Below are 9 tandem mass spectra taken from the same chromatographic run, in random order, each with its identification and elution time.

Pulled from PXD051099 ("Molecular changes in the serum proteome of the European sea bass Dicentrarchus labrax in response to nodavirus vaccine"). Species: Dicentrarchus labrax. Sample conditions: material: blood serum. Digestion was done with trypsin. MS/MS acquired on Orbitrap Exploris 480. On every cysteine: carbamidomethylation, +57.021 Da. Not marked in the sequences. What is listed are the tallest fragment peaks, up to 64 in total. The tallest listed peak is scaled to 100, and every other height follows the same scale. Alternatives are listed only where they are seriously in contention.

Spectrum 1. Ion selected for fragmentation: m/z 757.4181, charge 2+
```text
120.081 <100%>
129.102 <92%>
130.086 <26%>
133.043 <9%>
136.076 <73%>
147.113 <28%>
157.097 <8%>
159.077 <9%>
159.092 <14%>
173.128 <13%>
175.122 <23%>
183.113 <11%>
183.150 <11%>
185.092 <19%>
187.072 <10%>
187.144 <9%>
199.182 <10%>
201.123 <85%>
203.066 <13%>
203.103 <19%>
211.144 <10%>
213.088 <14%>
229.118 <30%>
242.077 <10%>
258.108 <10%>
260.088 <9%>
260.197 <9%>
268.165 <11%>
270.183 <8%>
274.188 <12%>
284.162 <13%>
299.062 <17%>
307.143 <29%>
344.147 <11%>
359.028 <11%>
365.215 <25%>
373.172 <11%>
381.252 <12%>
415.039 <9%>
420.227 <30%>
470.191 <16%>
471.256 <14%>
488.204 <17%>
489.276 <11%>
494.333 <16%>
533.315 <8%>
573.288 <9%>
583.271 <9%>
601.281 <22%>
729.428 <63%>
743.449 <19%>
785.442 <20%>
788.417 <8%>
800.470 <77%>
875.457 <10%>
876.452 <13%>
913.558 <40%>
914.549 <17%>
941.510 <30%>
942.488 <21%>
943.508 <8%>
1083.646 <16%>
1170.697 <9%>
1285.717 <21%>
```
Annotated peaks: 147.113 = y1+ +K, 307.143 = y2+ +C, 420.227 = y3+ +I, 533.315 = y4+ +I, 743.449 = y6+ +PL, 800.470 = y7+ +G, 913.558 = y8+ +I, 1083.646 = y10+ +GL, 1170.697 = y11+ +S, 1285.717 = y12+ +N[+0.9840], 229.118 = b2+ +DI, 344.147 = b3+ +N[+0.9840], 488.204 = b5+ +SG, 601.281 = b6+ +L, 129.102 = y1-H2O+, 130.086 = y1-NH3+, 470.191 = b5-H2O+, 583.271 = b6-H2O+, 201.123 = a2+, 573.288 = a6+, 242.077 = N[+0.9840]SG-H2O internal, 260.088 = N[+0.9840]SG internal, 268.165 = IGP internal, 373.172 = IN[+0.9840]SG internal, 381.252 = LIGP internal, 133.043 = Imm-C(cam)
Proposed peptide: DIN[+0.9840]SGLIGPLIICK
Reliability: firm, 99%
tR = 94.8 min

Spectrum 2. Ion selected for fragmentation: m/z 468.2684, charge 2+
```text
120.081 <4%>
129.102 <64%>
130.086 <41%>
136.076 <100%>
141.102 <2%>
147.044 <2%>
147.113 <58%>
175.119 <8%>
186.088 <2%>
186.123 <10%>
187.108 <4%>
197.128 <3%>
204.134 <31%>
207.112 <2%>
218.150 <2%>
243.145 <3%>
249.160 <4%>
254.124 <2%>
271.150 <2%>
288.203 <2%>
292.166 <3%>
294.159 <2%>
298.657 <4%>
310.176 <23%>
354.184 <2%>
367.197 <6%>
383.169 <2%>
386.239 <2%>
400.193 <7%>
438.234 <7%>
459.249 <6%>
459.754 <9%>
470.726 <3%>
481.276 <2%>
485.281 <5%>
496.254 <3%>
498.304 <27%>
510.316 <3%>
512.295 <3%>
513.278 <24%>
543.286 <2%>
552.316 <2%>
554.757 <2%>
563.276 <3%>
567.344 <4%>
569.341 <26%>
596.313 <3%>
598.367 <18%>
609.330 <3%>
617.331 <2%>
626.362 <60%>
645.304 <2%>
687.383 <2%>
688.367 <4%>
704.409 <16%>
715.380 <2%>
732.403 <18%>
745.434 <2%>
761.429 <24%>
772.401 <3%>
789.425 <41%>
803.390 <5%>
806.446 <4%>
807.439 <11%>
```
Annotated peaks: 147.113 = y1+ +K, 204.134 = y2+ +G, 367.197 = y3+ +Y, 438.234 = y4+ +A, 498.304 = b4+, 569.341 = b5+ +A, 732.403 = b6+ +Y, 789.425 = b7+ +G, 129.102 = y1-H2O+, 130.086 = y1-NH3+, 186.123 = y2-H2O+, 187.108 = y2-NH3+, 481.276 = b4-NH3+, 552.316 = b5-NH3+, 715.380 = b6-NH3+, 772.401 = b7-NH3+, 704.409 = a6+, 761.429 = a7+, 459.754 = precursor-NH3++, 136.076 = Imm-Y
Proposed peptide: RLLN[+0.9840]AYGK
Reliability: good, 90%
tR = 26.0 min

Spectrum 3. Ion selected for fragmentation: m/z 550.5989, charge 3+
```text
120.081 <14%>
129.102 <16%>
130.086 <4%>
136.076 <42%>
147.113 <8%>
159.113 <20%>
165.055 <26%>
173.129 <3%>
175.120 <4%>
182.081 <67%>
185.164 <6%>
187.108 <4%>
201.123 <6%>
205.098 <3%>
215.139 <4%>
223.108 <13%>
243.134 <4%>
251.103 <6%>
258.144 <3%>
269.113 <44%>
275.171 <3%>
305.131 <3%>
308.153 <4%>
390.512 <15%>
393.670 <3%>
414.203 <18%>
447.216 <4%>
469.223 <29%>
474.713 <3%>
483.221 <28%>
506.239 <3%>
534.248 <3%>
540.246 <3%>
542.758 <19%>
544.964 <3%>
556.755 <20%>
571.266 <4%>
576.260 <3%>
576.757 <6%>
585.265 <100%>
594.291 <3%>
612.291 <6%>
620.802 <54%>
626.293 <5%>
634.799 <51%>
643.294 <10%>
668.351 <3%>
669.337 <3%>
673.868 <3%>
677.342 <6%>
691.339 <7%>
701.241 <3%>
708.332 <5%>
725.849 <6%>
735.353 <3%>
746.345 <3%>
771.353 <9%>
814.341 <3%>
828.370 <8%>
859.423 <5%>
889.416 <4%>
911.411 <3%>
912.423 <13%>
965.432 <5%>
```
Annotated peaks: 182.081 = y1+ +Y, 269.113 = y2+ +S, 506.239 = b4+, 643.294 = b5+ +H, 771.353 = b6+ +Q, 828.370 = b7+ +G, 965.432 = b8+ +H, 483.221 = b8++, 556.755 = b9++ +F, 585.265 = b10++ +G, 634.799 = b11++ +V, 691.339 = b12++ +I, 251.103 = y2-H2O+, 576.260 = b10-H2O++, 576.757 = b10-NH3++, 725.849 = b13-H2O++, 173.129 = IS-CO internal, 201.123 = IS internal, 205.098 = FG internal, 120.081 = Imm-F, 136.076 = Imm-Y
Proposed peptide: GREYHQGHFGVISY
Reliability: firm, 99%
tR = 36.1 min

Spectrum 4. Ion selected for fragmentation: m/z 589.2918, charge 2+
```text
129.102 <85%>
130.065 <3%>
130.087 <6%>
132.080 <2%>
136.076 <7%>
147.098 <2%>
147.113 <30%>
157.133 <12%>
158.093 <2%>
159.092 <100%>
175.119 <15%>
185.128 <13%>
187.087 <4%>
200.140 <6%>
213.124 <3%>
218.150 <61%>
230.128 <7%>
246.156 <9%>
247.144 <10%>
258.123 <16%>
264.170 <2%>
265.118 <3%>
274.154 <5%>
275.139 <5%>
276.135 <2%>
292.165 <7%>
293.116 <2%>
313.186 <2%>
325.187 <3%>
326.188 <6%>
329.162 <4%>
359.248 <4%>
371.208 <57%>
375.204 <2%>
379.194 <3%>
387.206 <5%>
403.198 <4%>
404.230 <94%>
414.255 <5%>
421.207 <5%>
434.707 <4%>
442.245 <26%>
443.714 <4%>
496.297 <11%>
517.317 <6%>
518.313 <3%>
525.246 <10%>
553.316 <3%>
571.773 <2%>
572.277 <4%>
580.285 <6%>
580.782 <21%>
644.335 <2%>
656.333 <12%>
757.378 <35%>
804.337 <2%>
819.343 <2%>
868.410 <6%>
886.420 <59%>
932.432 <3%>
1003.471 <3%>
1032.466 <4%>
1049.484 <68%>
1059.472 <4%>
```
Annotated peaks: 175.119 = y1+ +R, 246.156 = y2+ +A, 496.297 = y4+ +HL, 656.333 = y5+ +C, 757.378 = y6+ +T, 379.194 = y6++, 886.420 = y7+ +E, 443.714 = y7++, 1049.484 = y8+ +Y, 525.246 = y8++, 292.165 = b2+ +KY, 421.207 = b3+ +E, 819.343 = b6+ +TCH, 932.432 = b7+ +L, 1003.471 = b8+ +A, 158.093 = y1-NH3+, 868.410 = y7-H2O+, 434.707 = y7-H2O++, 1032.466 = y8-NH3+, 274.154 = b2-H2O+, 275.139 = b2-NH3+, 403.198 = b3-H2O+, 264.170 = a2+, 580.285 = precursor-H2O++, 580.782 = precursor-NH3++, 136.076 = Imm-Y
Proposed peptide: KYETCHLAR
Reliability: firm, 99%
tR = 26.2 min

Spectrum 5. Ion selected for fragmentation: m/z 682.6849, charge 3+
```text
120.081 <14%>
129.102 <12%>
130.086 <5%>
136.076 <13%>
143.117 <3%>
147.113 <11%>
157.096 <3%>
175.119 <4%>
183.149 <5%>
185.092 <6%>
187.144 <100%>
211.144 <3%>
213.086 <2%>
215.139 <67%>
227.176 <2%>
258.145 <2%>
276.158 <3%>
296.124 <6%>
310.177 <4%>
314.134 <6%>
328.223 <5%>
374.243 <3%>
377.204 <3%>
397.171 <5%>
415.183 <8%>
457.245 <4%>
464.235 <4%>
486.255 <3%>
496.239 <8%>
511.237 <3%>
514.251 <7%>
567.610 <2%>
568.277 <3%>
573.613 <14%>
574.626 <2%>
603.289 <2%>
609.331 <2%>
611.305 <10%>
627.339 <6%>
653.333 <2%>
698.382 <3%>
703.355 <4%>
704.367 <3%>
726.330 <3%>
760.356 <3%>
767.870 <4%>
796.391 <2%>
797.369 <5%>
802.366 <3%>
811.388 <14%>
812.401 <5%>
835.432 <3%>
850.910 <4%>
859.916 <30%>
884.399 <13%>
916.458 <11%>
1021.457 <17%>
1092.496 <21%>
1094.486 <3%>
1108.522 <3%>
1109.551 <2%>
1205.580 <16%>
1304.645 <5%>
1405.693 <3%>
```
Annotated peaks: 147.113 = y1+ +K, 276.158 = y2+ +E, 377.204 = y3+ +T, 464.235 = y4+ +S, 611.305 = y5+ +F, 726.330 = y6+ +D, 797.369 = y7+ +A, 884.399 = y8+ +S, 1021.457 = y9+ +H, 511.237 = y9++, 1092.496 = y10+ +A, 1205.580 = y11+ +I, 603.289 = y11++, 1304.645 = y12+ +V, 1405.693 = y13+ +T, 703.355 = y13++, 767.870 = y14++ +E, 811.388 = y15++ +S, 859.916 = y16++ +P, 573.613 = y16+++, 916.458 = y17++ +L, 215.139 = b2+ +TI, 328.223 = b3+ +L, 835.432 = b16++, 129.102 = y1-H2O+, 130.086 = y1-NH3+, 258.145 = y2-H2O+, 850.910 = y16-H2O++, 187.144 = a2+, 157.096 = PS-CO internal, 183.149 = LP-CO internal, 185.092 = PS internal, 211.144 = LP internal, 227.176 = IL internal, 296.124 = PSE-H2O internal, 314.134 = PSE internal, 415.183 = PSET internal, 514.251 = PSETV internal, 627.339 = PSETVI internal, 120.081 = Imm-F
Proposed peptide: TILPSETVIAHSADFSTEK
Reliability: firm, 99%
tR = 61.8 min

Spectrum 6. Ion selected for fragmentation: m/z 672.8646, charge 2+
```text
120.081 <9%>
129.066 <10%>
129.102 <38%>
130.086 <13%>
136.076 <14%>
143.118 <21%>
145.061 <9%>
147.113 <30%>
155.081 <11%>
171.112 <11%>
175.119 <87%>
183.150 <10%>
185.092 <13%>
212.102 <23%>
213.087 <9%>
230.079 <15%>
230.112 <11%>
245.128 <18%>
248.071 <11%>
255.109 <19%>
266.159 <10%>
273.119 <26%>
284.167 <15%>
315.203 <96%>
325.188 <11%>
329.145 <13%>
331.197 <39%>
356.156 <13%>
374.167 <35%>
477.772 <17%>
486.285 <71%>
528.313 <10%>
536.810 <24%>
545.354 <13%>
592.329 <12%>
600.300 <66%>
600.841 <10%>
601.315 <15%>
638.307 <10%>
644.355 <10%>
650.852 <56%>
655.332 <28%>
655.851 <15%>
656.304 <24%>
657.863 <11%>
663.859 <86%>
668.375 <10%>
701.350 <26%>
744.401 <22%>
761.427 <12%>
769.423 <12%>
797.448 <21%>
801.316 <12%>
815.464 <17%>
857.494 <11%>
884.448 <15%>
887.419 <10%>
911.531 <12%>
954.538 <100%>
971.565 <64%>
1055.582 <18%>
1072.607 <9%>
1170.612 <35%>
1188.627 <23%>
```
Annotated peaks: 175.119 = y1+ +R, 545.354 = y4+ +TLR, 761.427 = y6+ +SE, 971.565 = y8+ +PL, 486.285 = y8++, 1072.607 = y9+ +T, 536.810 = y9++, 600.841 = y10++ +Q, 644.355 = y11++ +S, 145.061 = b2+ +GS, 273.119 = b3+ +Q, 374.167 = b4+ +T, 1170.612 = b11+, 744.401 = y6-NH3+, 954.538 = y8-NH3+, 477.772 = y8-NH3++, 1055.582 = y9-NH3+, 592.329 = y10-NH3++, 255.109 = b3-H2O+, 356.156 = b4-H2O+, 245.128 = a3+, 663.859 = precursor-H2O++, 212.102 = QT-H2O internal, 230.112 = QT internal
Proposed peptide: GSQTPLSETLRR
Reliability: firm, 99%
tR = 36.3 min

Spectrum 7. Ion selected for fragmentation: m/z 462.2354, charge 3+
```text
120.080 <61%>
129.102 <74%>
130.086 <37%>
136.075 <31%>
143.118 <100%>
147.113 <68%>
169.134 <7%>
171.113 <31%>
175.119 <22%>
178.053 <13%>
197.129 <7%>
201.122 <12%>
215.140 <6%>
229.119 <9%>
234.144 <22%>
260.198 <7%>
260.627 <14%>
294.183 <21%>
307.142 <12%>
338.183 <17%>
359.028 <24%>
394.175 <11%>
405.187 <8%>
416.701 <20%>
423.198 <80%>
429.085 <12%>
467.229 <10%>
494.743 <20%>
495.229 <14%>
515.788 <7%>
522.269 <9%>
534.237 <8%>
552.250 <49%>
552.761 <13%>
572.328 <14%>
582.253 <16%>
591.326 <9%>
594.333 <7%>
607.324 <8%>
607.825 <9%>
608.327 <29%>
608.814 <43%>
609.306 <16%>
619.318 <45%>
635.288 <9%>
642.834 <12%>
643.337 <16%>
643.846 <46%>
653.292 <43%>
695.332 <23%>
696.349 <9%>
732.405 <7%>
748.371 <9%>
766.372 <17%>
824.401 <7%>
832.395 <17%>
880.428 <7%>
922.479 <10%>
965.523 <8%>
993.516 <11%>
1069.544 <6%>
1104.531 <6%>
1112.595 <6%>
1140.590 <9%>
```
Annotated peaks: 147.113 = y1+ +K, 307.142 = y2+ +C, 394.175 = y3+ +S, 495.229 = y4+ +T, 552.250 = y5+ +G, 653.292 = y6+ +T, 766.372 = y7+ +L, 423.198 = b4+, 260.627 = b5++ +P, 619.318 = b6+ +V, 732.405 = b7+ +L, 129.102 = y1-H2O+, 130.086 = y1-NH3+, 534.237 = y5-H2O+, 635.288 = y6-H2O+, 748.371 = y7-H2O+, 405.187 = b4-H2O+, 591.326 = a6+
Proposed peptide: HN[+0.9840]GIPVLTGTSCK
Reliability: good, 95%
tR = 40.1 min

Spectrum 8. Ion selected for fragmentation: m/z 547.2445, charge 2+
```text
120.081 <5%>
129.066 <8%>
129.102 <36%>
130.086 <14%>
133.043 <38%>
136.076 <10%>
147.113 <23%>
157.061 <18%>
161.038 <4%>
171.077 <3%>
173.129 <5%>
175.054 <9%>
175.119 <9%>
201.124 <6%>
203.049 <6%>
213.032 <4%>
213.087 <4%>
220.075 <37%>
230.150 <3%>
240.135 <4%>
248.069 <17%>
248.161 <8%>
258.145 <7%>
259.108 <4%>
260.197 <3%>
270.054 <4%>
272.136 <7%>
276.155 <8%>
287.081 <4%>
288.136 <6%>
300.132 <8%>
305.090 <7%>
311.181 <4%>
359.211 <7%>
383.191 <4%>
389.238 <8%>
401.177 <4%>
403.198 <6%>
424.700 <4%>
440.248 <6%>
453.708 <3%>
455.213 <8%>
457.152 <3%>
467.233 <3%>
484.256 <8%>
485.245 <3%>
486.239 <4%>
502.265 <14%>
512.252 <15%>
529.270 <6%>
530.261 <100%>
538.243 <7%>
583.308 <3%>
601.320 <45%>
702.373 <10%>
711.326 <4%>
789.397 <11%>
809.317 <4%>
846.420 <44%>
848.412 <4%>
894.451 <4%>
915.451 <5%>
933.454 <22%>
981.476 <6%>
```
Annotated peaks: 147.113 = y1+ +K, 276.155 = y2+ +E, 389.238 = y3+ +L, 601.320 = y5+ +PD, 702.373 = y6+ +T, 789.397 = y7+ +S, 846.420 = y8+ +G, 933.454 = y9+ +S, 467.233 = y9++, 248.069 = b2+ +CS, 305.090 = b3+ +G, 129.102 = y1-H2O+, 130.086 = y1-NH3+, 258.145 = y2-H2O+, 583.308 = y5-H2O+, 915.451 = y9-H2O+, 287.081 = b3-H2O+, 133.043 = a1+, 220.075 = a2+, 538.243 = precursor-H2O++, 213.087 = PD internal, 455.213 = PDLE internal
Proposed peptide: CSGSTPDLEK
Reliability: firm, 99%
tR = 20.1 min

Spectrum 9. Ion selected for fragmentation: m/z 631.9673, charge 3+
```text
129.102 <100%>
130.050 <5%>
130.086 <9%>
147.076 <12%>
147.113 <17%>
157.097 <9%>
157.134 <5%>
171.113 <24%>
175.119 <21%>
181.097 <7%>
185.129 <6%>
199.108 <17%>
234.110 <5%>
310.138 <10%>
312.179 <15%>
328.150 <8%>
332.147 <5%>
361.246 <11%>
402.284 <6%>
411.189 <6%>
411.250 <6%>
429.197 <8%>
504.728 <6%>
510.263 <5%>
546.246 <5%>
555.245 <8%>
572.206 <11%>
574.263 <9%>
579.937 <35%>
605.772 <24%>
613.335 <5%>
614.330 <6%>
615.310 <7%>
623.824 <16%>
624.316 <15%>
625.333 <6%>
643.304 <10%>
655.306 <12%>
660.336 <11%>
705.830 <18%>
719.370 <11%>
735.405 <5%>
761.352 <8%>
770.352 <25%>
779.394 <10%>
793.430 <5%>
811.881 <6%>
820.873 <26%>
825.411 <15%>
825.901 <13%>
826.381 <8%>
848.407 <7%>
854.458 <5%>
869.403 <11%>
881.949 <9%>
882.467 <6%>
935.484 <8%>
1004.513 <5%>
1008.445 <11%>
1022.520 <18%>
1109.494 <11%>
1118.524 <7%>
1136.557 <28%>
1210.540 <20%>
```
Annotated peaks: 175.119 = y1+ +R, 312.179 = y2+ +H, 411.250 = y3+ +V, 719.370 = y6+ +GNH, 848.407 = y7+ +E, 1008.445 = y8+ +C, 504.728 = y8++, 1109.494 = y9+ +T, 555.245 = y9++, 1210.540 = y10+ +T, 605.772 = y10++, 655.306 = y11++ +V, 705.830 = y12++ +T, 770.352 = y13++ +E, 820.873 = y14++ +T, 869.403 = y15++ +P, 579.937 = y15+++, 157.097 = b2+ +GV, 546.246 = y9-H2O++, 761.352 = y13-H2O++, 129.102 = a2+, 171.113 = PT-CO internal, 181.097 = PT-H2O internal, 199.108 = PT internal, 310.138 = PTE-H2O internal, 328.150 = PTE internal, 332.147 = TET internal, 429.197 = PTET internal
Proposed peptide: GVPTETVTTCEGNHVHR
Reliability: firm, 99%
tR = 22.4 min